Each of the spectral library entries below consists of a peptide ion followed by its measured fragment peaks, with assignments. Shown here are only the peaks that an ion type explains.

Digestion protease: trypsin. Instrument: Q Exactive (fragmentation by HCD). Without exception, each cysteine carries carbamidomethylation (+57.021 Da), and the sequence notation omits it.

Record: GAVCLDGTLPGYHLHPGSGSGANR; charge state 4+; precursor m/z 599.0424
175.118(4) (y1)
187.144(4) (internal TL-CO)
201.123(6) (internal LD-CO)
215.139(5) (internal TL)
228.134(13) (b3)
229.119(4) (internal LD)
242.113(5) (internal PGS)
251.151(6) (internal HL)
260.107(9) (internal VC)
358.152(4) (internal GYH)
387.188(6) (internal LDGT)
388.164(4) (b4)
389.149(9) (internal CLD)
392.687(4) (y9-H2O^2)
401.694(24) (y9^2)
455.204(12) (internal PGYH)
502.911(15) (y15^3)
503.246(16) (y15^3 isotope)
561.273(8) (y6)
568.287(19) (internal PGYHL)
595.296(10) (y12^2)
648.307(10) (y7)
744.856(8) (y15-H2O^2)
745.357(8) (y15-NH3^2)
753.864(100) (y15^2)
756.336(4) (b8-H2O)
785.362(4) (y9-NH3)
802.380(90) (y9)
810.407(14) (y16^2)
889.443(9) (y18^2)
939.440(33) (y10)
946.953(14) (y19^2)
1052.518(13) (y11)
1189.582(4) (y12)
1506.709(4) (y15)
Probability: 99%

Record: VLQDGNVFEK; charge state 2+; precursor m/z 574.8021
84.044(8) (E-H2O immonium)
84.081(5) (K-NH3 immonium)
86.096(100) (L/I immonium)
87.055(4) (N immonium)
101.071(11) (Q immonium)
102.055(5) (E immonium)
120.081(12) (F immonium)
129.102(12) (y1-H2O)
130.086(7) (y1-NH3)
147.113(15) (y1)
185.165(32) (a2)
186.123(12) (internal NV-CO)
213.160(15) (b2)
214.119(19) (internal NV)
242.150(5) (internal LQ)
244.093(3) (internal QD)
258.145(5) (y2-H2O)
276.158(3) (y2)
423.225(7) (y3)
459.719(6) (y8-H2O^2)
693.359(5) (y6)
808.383(9) (y7)
919.416(7) (y8-NH3)
936.443(6) (y8)
Probability: 99%